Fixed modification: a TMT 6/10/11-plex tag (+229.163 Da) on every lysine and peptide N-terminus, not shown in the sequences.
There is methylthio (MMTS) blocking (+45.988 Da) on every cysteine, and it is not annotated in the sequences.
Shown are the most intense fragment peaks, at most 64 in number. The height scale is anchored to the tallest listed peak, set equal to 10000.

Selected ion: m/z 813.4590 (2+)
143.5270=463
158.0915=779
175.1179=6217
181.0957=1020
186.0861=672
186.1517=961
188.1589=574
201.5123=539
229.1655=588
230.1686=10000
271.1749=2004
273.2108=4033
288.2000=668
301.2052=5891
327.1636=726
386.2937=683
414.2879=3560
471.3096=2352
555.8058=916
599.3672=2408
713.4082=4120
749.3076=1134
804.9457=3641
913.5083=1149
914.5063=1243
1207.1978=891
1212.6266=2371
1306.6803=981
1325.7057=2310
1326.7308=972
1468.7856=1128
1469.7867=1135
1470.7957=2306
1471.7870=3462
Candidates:
  ALGQNPTQAEVLR (confidence 0.99)
Chemical formula: C67[13C]4H121N20[15N]O22
Calculated monoisotopic mass: 1624.9100 Da
Mass error: -4.0 ppm
Cleavages seen: 7 of 12
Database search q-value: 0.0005
Neutral mass: 1624.903 Da
Order not shown by the fragments: P6-V11
Peak identities:
  158.0915 y(1)-NH3
  175.1179 y(1)
  186.0861 int(GQ)
  230.1686 tag ion
  271.1749 y(2)-NH3
  273.2108 a(1)
  288.2000 y(2)
  301.2052 b(1)
  327.1636 int(PTQ)
  386.2937 a(2)
  414.2879 b(2)
  471.3096 b(3)
  599.3672 b(4)
  713.4082 b(5)
  804.9457 precursor-NH3++
  913.5083 y(8)
  914.5063 y(8) 13C
  1212.6266 y(11)
  1325.7057 y(12)

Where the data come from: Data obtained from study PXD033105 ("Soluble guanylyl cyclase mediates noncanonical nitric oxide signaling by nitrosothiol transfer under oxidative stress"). The study covers Mus musculus and Rattus norvegicus. The study asks how soluble guanylyl cyclase (GC1) alpha subunit transfers nitrosothiols to other proteins (transnitrosation) under oxidative stress, including to oxidized thioredoxin 1 and RhoA. Cysteine S-nitrosation targets were identified by TMT-labelled quantitative proteomics with biotin-switch enrichment of modified peptides. Cleaved with trypsin. The spectra were recorded on Q Exactive HF.